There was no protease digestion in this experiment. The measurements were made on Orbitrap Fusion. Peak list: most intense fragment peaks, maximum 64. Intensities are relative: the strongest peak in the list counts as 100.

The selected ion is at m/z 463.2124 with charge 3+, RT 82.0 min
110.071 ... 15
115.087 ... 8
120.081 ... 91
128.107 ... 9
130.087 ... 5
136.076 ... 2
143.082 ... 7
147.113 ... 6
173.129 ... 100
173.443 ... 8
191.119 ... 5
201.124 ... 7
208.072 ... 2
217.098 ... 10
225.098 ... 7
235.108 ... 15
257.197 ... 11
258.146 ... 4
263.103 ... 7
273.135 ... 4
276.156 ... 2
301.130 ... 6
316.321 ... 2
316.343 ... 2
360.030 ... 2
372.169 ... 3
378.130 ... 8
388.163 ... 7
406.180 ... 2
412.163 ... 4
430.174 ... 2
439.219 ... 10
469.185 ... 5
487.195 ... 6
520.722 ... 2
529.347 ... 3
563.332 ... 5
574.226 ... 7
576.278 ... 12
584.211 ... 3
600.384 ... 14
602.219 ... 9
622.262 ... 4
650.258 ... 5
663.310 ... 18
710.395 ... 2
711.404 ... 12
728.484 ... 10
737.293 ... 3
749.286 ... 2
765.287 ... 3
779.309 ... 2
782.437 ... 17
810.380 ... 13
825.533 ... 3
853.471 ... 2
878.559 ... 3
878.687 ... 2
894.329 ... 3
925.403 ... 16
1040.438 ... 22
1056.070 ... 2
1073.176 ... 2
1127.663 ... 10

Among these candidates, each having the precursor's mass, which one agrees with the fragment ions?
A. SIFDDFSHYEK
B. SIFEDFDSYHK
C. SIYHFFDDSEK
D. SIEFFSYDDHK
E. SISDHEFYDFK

Option A: SIFDDFSHYEK.

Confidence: 0.99
Assignments: {"a2+": 173.129, "imm F": 120.081, "y8+": 1040.438, "y5+": 663.310, "y7+": 925.403, "FS internal": 235.108, "imm H": 110.071, "y6+": 810.380, "y4+": 576.278, "FS-H2O internal": 217.098, "y3+": 439.219, "FDD internal": 378.130, "FD internal": 263.103, "SHY internal": 388.163, "b2+": 201.124, "SH internal": 225.098, "HY internal": 301.130, "y1+": 147.113, "DFSH internal": 487.195, "y1-NH3+": 130.087, "HYE-H2O internal": 412.163, "HY-CO internal": 273.135, "y2-H2O+": 258.146, "FSH internal": 372.169, "y8++": 520.722, "imm Y": 136.076, "HYE internal": 430.174, "y2+": 276.156}